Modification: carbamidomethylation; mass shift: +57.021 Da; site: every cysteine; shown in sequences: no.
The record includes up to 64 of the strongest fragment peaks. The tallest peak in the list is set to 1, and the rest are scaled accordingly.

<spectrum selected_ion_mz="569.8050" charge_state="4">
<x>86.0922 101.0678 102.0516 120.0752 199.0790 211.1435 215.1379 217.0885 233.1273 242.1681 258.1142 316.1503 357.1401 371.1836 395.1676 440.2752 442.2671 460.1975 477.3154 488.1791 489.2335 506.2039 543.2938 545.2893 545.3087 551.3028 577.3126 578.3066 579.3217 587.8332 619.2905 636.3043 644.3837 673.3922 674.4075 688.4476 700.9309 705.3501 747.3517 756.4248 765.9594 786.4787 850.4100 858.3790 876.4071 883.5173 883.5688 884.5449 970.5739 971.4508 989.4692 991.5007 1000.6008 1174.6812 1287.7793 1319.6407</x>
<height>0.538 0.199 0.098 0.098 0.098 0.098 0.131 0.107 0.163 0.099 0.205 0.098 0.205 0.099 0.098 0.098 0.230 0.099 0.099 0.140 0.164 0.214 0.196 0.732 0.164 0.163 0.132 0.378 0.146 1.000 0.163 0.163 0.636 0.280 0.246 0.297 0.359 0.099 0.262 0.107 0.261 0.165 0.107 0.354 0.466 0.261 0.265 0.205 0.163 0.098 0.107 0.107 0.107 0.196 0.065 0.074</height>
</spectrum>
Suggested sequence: TGSEMLQELLGFSPLKPLCR, very likely, 90%
Mods: only the fixed ones
Precursor mass error: +9.0 ppm
Explained intensity: 44%
Bonds covered: 10 of 19
From protein: Nucleolar protein 9 (NOP9, Q86U38)
Residues: 105-124
Measured neutral mass: 2275.191 Da
Peaks accounted for:
ion	m/z
y4+	545.2893
y5+	673.3922
y6+	786.4787
y7+	883.5173
y7++	442.2671
y8+	970.5739
y10++	587.8332
y11++	644.3837
b5+	506.2039
b6+	619.2905
b7+	747.3517
b9+	989.4692
y10-NH3++	579.3217
y13-H2O++	756.4248
b4-H2O+	357.1401
b5-H2O+	488.1791
b8-H2O+	858.3790
b9-H2O+	971.4508

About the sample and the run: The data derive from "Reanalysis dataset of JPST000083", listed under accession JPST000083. The specimen is from Homo sapiens. Sample details: strain: 414C2 induced pluripotent stem cell line; material: cells. Protein cleavage by trypsin. Instrument used: TripleTOF 5600.